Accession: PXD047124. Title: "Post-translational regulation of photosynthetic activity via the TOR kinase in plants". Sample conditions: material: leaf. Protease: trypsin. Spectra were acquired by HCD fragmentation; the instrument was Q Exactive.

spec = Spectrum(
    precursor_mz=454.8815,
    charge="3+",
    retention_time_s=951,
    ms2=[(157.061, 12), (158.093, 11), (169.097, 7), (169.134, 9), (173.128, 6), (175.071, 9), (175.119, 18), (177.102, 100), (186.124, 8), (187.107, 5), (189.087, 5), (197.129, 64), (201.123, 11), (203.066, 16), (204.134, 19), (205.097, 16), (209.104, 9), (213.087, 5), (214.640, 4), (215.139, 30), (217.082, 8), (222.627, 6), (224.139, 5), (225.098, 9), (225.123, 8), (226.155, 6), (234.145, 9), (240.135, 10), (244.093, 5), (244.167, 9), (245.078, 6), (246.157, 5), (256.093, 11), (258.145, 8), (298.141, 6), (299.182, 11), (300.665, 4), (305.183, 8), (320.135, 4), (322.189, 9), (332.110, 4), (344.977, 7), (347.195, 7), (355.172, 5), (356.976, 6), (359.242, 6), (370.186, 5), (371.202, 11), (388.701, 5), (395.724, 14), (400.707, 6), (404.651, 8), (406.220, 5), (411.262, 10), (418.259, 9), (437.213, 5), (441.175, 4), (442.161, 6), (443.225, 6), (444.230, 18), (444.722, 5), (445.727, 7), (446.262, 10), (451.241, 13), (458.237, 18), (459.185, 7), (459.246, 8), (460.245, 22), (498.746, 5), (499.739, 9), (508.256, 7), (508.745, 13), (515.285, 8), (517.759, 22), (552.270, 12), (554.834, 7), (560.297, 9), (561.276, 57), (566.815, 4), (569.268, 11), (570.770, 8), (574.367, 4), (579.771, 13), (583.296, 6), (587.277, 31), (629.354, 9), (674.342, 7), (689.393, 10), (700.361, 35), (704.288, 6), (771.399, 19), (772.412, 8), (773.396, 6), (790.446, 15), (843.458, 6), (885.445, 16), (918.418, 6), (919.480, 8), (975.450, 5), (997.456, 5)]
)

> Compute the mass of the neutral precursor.
1361.623 Da, which is the difference m/z − 1.00728 multiplied by 3.

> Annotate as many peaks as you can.
a2 = 177.102, y6 = 700.361, y5 = 587.277, y7 = 771.399, y4 = 458.237, y8 = 885.445, b2 = 205.097, y11++ = 579.771, y5-H2O = 569.268, y3 = 371.202, y2 = 234.145, y11-H2O++ = 570.770, y8++ = 443.225, y9-NH3 = 997.456, internal ESHS = 441.175

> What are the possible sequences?
GFGSENALESHSK
How sure: 99%
Another precursor seems to contribute: EISDETDRITGK, 3+, precursor 455.23. Ions: y2 = 204.134, y3 = 305.183, y5 = 574.367, y6 = 689.393, y7 = 790.446, y8 = 919.480